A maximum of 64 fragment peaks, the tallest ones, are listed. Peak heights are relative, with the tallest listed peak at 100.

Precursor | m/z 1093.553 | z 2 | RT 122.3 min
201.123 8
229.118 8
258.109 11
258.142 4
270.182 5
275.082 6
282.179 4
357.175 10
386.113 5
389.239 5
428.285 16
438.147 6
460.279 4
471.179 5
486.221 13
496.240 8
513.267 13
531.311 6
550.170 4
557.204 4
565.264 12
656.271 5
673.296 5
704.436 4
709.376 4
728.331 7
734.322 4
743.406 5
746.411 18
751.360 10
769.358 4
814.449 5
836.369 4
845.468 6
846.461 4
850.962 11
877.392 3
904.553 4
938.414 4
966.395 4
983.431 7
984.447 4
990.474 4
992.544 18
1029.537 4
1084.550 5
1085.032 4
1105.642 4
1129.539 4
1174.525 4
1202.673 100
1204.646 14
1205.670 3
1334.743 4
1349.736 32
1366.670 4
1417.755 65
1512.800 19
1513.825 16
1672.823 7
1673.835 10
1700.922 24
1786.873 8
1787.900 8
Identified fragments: 428.285: y4, 704.436: y6, 904.553: y8, 1205.670: y11, 1417.755: y13, 709.376: y13^2, 1700.922: y16, 850.962: y16^2, 229.118: b2, 357.175: b3, 486.221: b4, 769.358: b7, 565.264: b5-H2O, 751.360: b7-H2O, 201.123: a2, 1084.550: parent-H2O^2, 1085.032: parent-NH3^2, 282.179: internal LPA, 496.240: internal PSVPD
Match: DLQEPSVPDSDVSIYLPALK - 0.90
Elemental formula: C98H156N22O34 | Theoretical neutral mass: 2185.1154 Da | Share of listed intensity explained: 34% | Residues the ladder does not order: D1-L2, P5-V7, P8-D9, S10-V12, S13-I14, Y15-L16, P17-K20
Further peaks fit a co-eluting peptide: LGVENC[Carbamidomethyl]YFPIFVSQAALEK, 2+, precursor 1093.05. Ions: 270.182: b3, 389.239: y3, 513.267: b5, 531.311: y5, 673.296: b6, 845.468: y8, 983.431: b8, 992.544: y9, 1202.673: y11, 1349.736: y12, 1512.800: y13, 1786.873: y15

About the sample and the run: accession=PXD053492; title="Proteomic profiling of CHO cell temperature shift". Sample species: Cricetulus griseus. Conditions of this sample: strain: CHO-K1 (monoclonal antibody producing); material: cells; medium: SFM-II; treatment: temperature shift to 31 °C. Protease used: trypsin. Note that the data were acquired on Orbitrap Eclipse with HCD fragmentation.